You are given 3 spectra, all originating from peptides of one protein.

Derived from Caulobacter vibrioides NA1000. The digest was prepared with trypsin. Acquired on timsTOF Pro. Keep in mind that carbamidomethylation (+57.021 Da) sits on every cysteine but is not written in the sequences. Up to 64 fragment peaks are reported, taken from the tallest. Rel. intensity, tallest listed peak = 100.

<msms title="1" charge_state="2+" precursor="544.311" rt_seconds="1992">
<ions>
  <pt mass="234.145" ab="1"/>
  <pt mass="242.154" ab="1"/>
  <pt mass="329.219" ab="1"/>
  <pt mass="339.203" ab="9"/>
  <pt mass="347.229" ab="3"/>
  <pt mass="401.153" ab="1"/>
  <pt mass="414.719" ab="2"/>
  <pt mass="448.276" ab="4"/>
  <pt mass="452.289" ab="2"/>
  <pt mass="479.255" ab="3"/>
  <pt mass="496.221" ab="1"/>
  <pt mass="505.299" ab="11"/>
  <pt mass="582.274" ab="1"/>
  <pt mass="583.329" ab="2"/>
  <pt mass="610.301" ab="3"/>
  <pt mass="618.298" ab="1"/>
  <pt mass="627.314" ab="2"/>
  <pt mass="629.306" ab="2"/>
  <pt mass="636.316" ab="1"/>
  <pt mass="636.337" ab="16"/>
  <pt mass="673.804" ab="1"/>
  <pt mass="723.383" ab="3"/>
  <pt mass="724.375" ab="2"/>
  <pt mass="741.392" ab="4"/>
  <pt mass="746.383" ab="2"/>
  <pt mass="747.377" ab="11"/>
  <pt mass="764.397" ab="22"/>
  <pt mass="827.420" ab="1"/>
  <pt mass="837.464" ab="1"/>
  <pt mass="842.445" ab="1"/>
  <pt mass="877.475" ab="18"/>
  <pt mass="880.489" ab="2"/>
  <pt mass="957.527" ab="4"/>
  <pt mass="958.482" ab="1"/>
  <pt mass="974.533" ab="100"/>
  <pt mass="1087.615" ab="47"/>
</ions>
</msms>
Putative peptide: IPLQMGTLSK [99%]
Ions assigned: 234.145 y(2) | 347.229 y(3) | 448.276 y(4) | 505.299 y(5) | 636.337 y(6) | 764.397 y(7) | 877.475 y(8) | 974.533 y(9) | 452.289 b(4) | 583.329 b(5) | 741.392 b(7) | 329.219 y(3)-H2O | 746.383 y(7)-H2O | 747.377 y(7)-NH3 | 479.255 y(9)-NH3(2+) | 723.383 b(7)-H2O | 724.375 b(7)-NH3 | 837.464 b(8)-NH3 | 1087.615 p | 339.203 int(PLQ)

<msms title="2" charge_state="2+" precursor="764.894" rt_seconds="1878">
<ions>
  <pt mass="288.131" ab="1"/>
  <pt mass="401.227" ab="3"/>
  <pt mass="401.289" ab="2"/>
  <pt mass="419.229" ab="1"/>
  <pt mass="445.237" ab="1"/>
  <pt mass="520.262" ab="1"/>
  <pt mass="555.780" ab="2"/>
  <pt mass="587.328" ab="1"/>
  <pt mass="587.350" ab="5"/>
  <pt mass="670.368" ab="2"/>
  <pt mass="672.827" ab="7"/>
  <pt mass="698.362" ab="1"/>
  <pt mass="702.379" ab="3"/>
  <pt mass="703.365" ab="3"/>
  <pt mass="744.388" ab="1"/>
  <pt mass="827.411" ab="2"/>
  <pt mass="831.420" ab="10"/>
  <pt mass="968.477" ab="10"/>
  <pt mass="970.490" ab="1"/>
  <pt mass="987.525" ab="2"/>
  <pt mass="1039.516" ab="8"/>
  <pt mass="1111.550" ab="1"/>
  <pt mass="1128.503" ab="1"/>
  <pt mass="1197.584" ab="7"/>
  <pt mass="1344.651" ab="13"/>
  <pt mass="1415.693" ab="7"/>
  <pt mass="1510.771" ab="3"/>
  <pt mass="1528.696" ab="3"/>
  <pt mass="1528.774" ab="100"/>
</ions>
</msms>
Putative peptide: IAFSAAHEDADIIR [99%]
Ions assigned: 401.289 y(3) | 587.350 y(5) | 702.379 y(6) | 831.420 y(7) | 968.477 y(8) | 1039.516 y(9) | 520.262 y(9)(2+) | 555.780 y(10)(2+) | 1197.584 y(11) | 1344.651 y(12) | 672.827 y(12)(2+) | 1415.693 y(13) | 419.229 b(4) | 698.362 b(7) | 827.411 b(8) | 1128.503 b(11) | 670.368 a(7) | 1528.774 p

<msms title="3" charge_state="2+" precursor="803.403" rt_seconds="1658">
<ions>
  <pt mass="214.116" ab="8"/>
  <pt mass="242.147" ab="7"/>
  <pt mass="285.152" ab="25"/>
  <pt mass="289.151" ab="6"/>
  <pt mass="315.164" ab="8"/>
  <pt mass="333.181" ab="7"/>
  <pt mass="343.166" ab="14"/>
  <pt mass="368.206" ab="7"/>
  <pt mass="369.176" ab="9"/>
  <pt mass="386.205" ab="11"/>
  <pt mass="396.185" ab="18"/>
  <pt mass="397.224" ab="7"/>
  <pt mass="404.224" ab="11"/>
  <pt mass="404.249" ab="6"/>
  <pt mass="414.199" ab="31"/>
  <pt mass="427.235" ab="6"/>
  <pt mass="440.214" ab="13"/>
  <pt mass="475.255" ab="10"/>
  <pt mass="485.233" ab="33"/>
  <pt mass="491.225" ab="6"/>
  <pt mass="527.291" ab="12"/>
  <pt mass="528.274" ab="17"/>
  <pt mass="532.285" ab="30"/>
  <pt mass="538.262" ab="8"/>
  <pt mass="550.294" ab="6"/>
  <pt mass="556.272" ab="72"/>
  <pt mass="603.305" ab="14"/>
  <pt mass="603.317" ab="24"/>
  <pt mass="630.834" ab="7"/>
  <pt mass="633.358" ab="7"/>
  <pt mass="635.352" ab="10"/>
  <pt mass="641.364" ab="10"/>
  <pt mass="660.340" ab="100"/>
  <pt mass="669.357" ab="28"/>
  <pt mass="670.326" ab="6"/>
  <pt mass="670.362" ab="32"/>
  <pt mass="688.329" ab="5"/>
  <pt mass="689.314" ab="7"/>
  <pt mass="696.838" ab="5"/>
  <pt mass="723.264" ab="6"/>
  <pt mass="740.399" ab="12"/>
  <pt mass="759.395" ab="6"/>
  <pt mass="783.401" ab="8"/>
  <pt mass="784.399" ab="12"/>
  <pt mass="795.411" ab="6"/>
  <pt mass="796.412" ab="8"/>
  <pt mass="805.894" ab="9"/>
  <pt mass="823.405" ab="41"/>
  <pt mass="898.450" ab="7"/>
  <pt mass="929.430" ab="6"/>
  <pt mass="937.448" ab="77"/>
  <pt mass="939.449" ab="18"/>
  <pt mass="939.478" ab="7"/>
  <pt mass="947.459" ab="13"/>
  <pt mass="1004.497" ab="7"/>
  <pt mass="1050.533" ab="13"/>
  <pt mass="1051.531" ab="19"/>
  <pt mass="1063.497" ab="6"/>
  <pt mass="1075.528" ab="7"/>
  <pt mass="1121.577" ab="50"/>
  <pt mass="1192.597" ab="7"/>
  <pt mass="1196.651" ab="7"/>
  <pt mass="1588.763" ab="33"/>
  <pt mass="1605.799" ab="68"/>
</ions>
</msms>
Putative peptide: AAAAEAALNYGAGAAASR [99%]
Ions assigned: 404.224 y(4) | 475.255 y(5) | 532.285 y(6) | 603.317 y(7) | 660.340 y(8) | 823.405 y(9) | 937.448 y(10) | 1050.533 y(11) | 1121.577 y(12) | 1192.597 y(13) | 696.838 y(15)(2+) | 214.116 b(3) | 285.152 b(4) | 414.199 b(5) | 485.233 b(6) | 556.272 b(7) | 669.357 b(8) | 783.401 b(9) | 688.329 y(15)-NH3(2+) | 396.185 b(5)-H2O | 538.262 b(7)-H2O | 929.430 b(10)-NH3 | 386.205 a(5) | 528.274 a(7) | 641.364 a(8) | 1605.799 p

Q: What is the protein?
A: Putative 8-amino-7-oxononanoate synthase (bioF, B8GVE2).

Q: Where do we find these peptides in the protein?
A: AAAAEAALNYGAGAAASR (61-78), IPLQMGTLSK (230-239), IAFSAAHEDADIIR (358-371).

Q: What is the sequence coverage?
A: In residues: 42 of 384, or 11%.